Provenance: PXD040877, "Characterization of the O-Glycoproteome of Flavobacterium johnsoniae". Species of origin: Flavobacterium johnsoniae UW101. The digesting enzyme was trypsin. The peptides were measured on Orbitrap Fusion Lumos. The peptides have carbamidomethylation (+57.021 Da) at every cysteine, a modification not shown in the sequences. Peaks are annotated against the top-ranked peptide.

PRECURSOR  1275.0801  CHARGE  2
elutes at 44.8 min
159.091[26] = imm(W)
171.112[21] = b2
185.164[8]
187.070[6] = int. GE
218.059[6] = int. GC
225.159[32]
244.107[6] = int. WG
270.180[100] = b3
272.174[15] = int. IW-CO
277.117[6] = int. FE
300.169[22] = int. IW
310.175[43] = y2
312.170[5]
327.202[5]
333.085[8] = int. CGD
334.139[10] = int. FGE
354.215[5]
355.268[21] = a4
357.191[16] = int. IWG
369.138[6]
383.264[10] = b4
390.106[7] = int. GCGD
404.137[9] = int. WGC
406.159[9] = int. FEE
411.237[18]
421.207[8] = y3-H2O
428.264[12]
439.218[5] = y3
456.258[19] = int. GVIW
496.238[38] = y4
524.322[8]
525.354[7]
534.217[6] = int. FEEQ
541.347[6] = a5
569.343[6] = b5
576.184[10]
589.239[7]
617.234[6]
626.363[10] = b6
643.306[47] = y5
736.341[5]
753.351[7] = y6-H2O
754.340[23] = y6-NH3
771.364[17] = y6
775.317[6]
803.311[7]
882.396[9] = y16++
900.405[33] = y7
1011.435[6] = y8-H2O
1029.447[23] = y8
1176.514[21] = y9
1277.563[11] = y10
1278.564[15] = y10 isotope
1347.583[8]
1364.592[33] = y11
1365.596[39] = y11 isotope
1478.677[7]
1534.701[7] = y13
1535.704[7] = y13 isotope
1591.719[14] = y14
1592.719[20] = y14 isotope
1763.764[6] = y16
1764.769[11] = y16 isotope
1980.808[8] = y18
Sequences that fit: {"IGVIWGCGDGGISTFEEQFGEYK": "very strong"}
Modified residues: only the fixed ones; Molecular formula: C115H165N27O37S; Calculated monoisotopic mass: 2548.1580 Da; Error: -4.9 ppm; Backbone bonds with an ion: 18 of 22; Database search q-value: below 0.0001; From protein: Beta-ketoacyl-ACP synthase II (Fjoh_4313, A5FBV0); Residues: 285-307; Species: Flavobacterium johnsoniae; Precursor neutral mass: 2548.146 Da; Stretches of unproven order: I1-G2, G8-D9, G11-I12, Y22-K23